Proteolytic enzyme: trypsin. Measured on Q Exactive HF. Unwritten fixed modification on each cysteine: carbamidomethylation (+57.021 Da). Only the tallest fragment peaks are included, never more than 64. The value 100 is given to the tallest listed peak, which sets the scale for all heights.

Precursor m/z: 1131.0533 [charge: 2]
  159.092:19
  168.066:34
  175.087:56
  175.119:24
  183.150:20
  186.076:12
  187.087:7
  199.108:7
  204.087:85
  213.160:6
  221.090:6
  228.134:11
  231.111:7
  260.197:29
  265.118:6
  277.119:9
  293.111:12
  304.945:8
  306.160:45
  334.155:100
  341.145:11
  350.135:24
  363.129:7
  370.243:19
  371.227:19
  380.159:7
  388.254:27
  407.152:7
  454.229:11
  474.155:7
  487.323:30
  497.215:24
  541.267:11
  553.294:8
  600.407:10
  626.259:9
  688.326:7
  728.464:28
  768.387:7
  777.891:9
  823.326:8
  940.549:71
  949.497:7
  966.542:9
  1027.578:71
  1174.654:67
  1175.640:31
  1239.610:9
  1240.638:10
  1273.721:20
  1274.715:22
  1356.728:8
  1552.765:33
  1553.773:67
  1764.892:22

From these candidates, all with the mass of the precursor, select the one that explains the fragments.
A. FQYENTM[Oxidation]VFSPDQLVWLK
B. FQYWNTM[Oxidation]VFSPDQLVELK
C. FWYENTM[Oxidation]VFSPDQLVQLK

C. Matches (b and y ions) = 1 for A, 3 for B and 13 for C.

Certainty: firm, 99%
Peak annotations:
imm. W: 159.09
int. LV: 213.16
int. VQ: 228.13
y2: 260.20
int. YE-CO: 265.12
int. YE: 293.11
a2: 306.16
b2: 334.16
int. PDQ: 341.15
y3-H2O: 370.24
y3-NH3: 371.23
y3: 388.25
int. PDQL: 454.23
y4: 487.32
b3: 497.22
int. PDQLV: 553.29
y5: 600.41
b4: 626.26
y6: 728.46
y8: 940.55
y9: 1027.58
y10: 1174.65
y11: 1273.72
y11 iso1: 1274.72
y15: 1764.89